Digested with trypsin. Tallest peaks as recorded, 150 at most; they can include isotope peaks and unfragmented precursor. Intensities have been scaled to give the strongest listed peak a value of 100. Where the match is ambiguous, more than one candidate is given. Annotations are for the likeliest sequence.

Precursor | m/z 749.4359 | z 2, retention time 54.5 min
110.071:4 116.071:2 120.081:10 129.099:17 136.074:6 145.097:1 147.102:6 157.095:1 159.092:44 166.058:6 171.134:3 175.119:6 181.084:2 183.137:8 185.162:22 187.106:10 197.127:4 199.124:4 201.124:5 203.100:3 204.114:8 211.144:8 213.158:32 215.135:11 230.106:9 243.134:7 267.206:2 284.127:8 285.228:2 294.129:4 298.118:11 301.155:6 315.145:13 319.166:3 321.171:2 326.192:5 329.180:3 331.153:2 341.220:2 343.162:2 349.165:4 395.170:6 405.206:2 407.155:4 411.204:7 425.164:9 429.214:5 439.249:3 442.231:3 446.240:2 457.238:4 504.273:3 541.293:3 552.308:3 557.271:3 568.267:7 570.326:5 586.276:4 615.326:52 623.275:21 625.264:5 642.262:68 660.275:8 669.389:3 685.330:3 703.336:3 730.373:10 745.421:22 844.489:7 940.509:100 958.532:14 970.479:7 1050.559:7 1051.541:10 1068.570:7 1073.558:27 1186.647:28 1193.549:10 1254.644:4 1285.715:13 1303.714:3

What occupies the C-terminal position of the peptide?
Arginine (R).

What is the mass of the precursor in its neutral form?
1496.857 Da [(m/z − 1.00728) × 2].

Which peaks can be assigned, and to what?
175.119	y(1) +R
405.206	y(3) +TE
504.273	y(4) +V
745.421	y(6) +IQ
844.489	y(7) +V
958.532	y(8) +N
1073.558	y(9) +D
1186.647	y(10) +L
1285.715	y(11) +V
213.158	b(2) +VL
940.509	y(8)-H2O
185.162	a(2)
329.180	int(QVT)
341.220	int(VIQ)
343.162	int(LDN)
442.231	int(VLDN)

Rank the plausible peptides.
* VLVLDNVIQVTER	99%